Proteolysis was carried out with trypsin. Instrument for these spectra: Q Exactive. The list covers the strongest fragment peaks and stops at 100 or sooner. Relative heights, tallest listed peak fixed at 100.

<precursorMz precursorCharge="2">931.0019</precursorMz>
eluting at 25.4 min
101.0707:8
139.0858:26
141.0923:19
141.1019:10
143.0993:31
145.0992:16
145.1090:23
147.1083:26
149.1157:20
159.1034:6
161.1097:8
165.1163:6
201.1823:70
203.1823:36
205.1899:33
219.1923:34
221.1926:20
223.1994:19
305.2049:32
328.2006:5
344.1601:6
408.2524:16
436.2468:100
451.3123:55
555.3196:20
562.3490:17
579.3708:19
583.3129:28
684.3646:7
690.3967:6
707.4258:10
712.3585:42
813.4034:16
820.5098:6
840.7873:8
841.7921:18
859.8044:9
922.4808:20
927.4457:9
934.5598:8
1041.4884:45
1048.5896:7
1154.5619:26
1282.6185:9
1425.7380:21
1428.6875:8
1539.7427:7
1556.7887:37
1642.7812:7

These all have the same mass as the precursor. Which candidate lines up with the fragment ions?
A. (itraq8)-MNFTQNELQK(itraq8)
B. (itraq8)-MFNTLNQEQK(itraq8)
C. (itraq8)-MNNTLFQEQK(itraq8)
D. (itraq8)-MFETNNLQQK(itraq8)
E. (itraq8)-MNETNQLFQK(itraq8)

D ((itraq8)-MFETNNLQQK(itraq8)). The b and y ions that match come to 5 for A, 6 for B, 5 for C, 15 for D and 5 for E.

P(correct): 99%
Identified fragments:
101.0707	imm. Q
408.2524	a1+
436.2468	b1+
451.3123	y1+
555.3196	a2+
562.3490	y2-NH3+
579.3708	y2+
583.3129	b2+
684.3646	a3+
690.3967	y3-NH3+
707.4258	y3+
712.3585	b3+
813.4034	b4+
820.5098	y4+
922.4808	p-NH3++
927.4457	b5+
934.5598	y5+
1041.4884	b6+
1048.5896	y6+
1154.5619	b7+
1282.6185	b8+
1425.7380	y9+